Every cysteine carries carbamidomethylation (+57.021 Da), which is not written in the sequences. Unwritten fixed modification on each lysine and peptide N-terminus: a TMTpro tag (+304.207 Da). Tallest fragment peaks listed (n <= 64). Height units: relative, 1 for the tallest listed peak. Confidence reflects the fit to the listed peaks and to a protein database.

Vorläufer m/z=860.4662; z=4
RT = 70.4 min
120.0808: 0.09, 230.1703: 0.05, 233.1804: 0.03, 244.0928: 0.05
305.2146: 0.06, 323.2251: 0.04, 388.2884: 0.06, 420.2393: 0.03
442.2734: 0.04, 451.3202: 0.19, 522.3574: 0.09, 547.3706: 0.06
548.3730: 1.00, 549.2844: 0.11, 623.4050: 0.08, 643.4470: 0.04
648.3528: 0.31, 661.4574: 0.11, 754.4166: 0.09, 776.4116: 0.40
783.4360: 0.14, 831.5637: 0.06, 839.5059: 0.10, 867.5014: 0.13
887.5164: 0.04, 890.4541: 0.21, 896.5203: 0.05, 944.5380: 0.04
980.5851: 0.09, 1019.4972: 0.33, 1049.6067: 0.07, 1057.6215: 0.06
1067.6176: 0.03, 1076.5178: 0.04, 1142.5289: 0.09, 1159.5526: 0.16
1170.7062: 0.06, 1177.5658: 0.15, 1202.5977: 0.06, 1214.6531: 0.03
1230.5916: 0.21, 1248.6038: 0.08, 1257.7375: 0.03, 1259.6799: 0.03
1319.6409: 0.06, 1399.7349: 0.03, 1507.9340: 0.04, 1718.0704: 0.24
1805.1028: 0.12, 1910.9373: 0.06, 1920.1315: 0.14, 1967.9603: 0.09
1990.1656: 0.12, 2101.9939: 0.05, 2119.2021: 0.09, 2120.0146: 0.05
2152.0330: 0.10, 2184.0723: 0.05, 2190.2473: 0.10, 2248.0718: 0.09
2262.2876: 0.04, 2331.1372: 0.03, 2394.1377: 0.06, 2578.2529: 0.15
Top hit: DEVQNEGTAAEADSPLKEDGLLPK
ID confidence: confident
Mods: only the fixed ones; Calculated mass: 3437.8347 Da; Error: +0.3 ppm; Explained intensity: 62%; Taxon: Rattus norvegicus; Measured neutral mass: 3437.836 Da; Order not fixed by the main ion series: E11-A12, P15-L16, K17-D19, G20-L21
Labelled peaks: 451.3202 (y1) | 548.3730 (y2) | 661.4574 (y3) | 831.5637 (y5) | 1507.9340 (y8) | 1718.0704 (y10) | 1805.1028 (y11) | 1920.1315 (y12) | 2262.2876 (y16) | 420.2393 (b1) | 549.2844 (b2) | 648.3528 (b3) | 776.4116 (b4) | 890.4541 (b5) | 1019.4972 (b6) | 1076.5178 (b7) | 1177.5658 (b8) | 1248.6038 (b9) | 1319.6409 (b10) | 643.4470 (y3-H2O) | 1057.6215 (y7-H2O) | 1159.5526 (b8-H2O) | 1230.5916 (b9-H2O) | 244.0928 (int(NE)) | 887.5164 (int(PLKED)) | 944.5380 (int(PLKEDG)) | 305.2146 (whole tag)

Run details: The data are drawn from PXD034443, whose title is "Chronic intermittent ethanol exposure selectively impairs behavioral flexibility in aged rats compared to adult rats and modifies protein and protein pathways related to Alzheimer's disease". organism=Rattus norvegicus. Experimental condition: material: hippocampus; time: aged (70 weeks old at start); tmt mix: ethanol gavage and water gavage rats; fraction: 15. The proteins were cleaved with trypsin. The instrument in this experiment was Q Exactive HF.